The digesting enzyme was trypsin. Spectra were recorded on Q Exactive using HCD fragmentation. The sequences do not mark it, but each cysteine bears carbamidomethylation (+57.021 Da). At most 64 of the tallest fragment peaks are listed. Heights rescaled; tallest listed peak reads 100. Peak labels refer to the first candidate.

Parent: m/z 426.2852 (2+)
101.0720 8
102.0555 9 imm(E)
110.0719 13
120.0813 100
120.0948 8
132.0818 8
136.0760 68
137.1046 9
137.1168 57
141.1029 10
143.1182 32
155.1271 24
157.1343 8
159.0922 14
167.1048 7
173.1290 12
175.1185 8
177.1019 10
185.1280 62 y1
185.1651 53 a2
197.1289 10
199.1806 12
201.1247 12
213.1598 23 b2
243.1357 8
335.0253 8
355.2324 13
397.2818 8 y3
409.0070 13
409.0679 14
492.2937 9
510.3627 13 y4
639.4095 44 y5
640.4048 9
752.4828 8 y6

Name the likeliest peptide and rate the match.
VLELVLR[Label:13C(6)15N(4)] (secure, 99%)

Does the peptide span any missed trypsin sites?
Zero.

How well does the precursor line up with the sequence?
The expected m/z is 426.2831, making the error +5.0 ppm.

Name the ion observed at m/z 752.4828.
The ion observed at m/z 752.4828 is y6. It represents the last 6 residues (LELVLR), charge 1+.

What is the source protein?
Protocadherin alpha-C2 (PCDHAC2, Q9Y5I4, Homo sapiens), residues 206 to 212 (not unique: other genes encoding it, 1).